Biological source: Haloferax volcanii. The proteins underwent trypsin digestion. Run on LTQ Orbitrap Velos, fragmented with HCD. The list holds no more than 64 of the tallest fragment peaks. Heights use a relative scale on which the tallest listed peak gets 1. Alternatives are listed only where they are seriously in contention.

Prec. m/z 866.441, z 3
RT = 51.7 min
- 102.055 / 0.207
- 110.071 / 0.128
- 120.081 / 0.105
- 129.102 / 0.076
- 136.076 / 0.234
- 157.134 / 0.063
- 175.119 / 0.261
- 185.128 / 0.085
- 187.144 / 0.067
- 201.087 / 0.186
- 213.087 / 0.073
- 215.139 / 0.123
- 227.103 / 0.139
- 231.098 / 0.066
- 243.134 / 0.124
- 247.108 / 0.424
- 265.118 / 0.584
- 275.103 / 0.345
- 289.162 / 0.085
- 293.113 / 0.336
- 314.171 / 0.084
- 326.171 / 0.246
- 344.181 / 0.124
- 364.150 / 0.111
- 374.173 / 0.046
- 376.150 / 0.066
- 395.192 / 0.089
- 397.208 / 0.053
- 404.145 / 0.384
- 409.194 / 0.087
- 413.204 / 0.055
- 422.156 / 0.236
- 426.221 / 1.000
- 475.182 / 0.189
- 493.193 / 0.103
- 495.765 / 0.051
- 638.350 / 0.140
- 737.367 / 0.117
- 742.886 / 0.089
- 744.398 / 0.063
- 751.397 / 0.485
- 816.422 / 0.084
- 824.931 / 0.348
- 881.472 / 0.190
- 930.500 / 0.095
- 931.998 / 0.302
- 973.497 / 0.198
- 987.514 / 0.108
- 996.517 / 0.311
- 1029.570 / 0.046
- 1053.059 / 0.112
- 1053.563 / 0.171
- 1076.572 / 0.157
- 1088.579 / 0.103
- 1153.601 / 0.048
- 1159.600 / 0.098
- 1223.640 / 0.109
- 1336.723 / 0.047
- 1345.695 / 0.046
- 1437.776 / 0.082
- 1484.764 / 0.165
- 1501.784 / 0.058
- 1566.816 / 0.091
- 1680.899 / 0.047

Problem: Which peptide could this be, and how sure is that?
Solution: EYEALETLFPEVSVPRPVDHNR [99%]

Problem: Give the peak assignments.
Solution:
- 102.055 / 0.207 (a_1)
- 110.071 / 0.128 (imm H)
- 120.081 / 0.105 (imm F)
- 129.102 / 0.076 (?)
- 136.076 / 0.234 (imm Y)
- 157.134 / 0.063 (internal AL-CO)
- 175.119 / 0.261 (y_1)
- 185.128 / 0.085 (internal AL)
- 187.144 / 0.067 (internal TL-CO)
- 201.087 / 0.186 (internal EA)
- 213.087 / 0.073 (internal ET-H2O)
- 215.139 / 0.123 (internal TL)
- 227.103 / 0.139 (internal PE)
- 231.098 / 0.066 (internal ET)
- 243.134 / 0.124 (internal LE)
- 247.108 / 0.424 (?)
- 265.118 / 0.584 (a_2)
- 275.103 / 0.345 (b_2-H2O)
- 289.162 / 0.085 (y_2)
- 293.113 / 0.336 (b_2)
- 314.171 / 0.084 (internal EAL)
- 326.171 / 0.246 (internal PEV)
- 344.181 / 0.124 (internal LET)
- 364.150 / 0.111 (internal YEA)
- 374.173 / 0.046 (internal FPE)
- 376.150 / 0.066 (?)
- 395.192 / 0.089 (?)
- 397.208 / 0.053 (?)
- 404.145 / 0.384 (b_3-H2O)
- 409.194 / 0.087 (y_3-NH3)
- 413.204 / 0.055 (internal PEVS)
- 422.156 / 0.236 (b_3)
- 426.221 / 1.000 (y_3)
- 475.182 / 0.189 (b_4-H2O)
- 493.193 / 0.103 (b_4)
- 495.765 / 0.051 (y_8++)
- 638.350 / 0.140 (y_11++)
- 737.367 / 0.117 (y_6)
- 742.886 / 0.089 (y_13-NH3++)
- 744.398 / 0.063 (?)
- 751.397 / 0.485 (y_13++)
- 816.422 / 0.084 (y_14-NH3++)
- 824.931 / 0.348 (y_14++)
- 881.472 / 0.190 (y_15++)
- 930.500 / 0.095 (?)
- 931.998 / 0.302 (y_16++)
- 973.497 / 0.198 (y_8-NH3)
- 987.514 / 0.108 (y_17-H2O++)
- 996.517 / 0.311 (y_17++)
- 1029.570 / 0.046 (?)
- 1053.059 / 0.112 (y_18++)
- 1053.563 / 0.171 (y_18++ isotope)
- 1076.572 / 0.157 (?)
- 1088.579 / 0.103 (y_19++)
- 1153.601 / 0.048 (?)
- 1159.600 / 0.098 (y_10-NH3)
- 1223.640 / 0.109 (?)
- 1336.723 / 0.047 (?)
- 1345.695 / 0.046 (?)
- 1437.776 / 0.082 (?)
- 1484.764 / 0.165 (y_13-NH3)
- 1501.784 / 0.058 (y_13)
- 1566.816 / 0.091 (?)
- 1680.899 / 0.047 (?)

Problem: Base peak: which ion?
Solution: m/z 426.221, ion y_3, the last 3 residues (HNR), charge 1+.